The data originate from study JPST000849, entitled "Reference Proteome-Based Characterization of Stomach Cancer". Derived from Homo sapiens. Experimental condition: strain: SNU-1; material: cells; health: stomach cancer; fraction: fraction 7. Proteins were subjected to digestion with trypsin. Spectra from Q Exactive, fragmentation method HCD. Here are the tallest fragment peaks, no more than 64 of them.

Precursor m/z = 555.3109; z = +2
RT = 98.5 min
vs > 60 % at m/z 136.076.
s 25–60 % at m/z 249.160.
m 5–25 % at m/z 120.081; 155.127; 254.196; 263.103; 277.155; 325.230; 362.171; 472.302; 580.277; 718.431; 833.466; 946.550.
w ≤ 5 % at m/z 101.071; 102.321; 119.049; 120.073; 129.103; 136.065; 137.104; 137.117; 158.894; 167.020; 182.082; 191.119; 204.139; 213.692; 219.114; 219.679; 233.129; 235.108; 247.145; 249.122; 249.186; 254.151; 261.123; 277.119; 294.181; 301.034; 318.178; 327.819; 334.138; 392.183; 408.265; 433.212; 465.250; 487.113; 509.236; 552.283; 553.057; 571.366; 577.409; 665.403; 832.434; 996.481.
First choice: YLDFVFAVK(+8.01)
Match probability: 0.99
Runners-up: none
Modifications: a heavy SILAC label on K9 | Molecular formula: C50[13C]6H80N8[15N]2O13 | Matched intensity: 78% | Bond coverage: 8 of 8 | Measured neutral mass: 1108.607 Da | Order taken from the database: none
Annotated peaks: 136.076 [immonium Y]; 249.160 [a2]; 833.466 [y7]; 120.081 [immonium F]; 362.171 [internal DFV]; 472.302 [y4]; 277.155 [b2]; 946.550 [y8]; 263.103 [internal DF]; 325.230 [y3]; 155.127 [y1]; 254.196 [y2]; 509.236 [internal DFVF]; 137.117 [y1-H2O]; 235.108 [internal DF-CO]; 392.183 [b3]; 571.366 [y5]; 247.145 [internal FV]; 219.114 [internal FA]; 465.250 [internal FVFA]; 191.119 [internal FA-CO]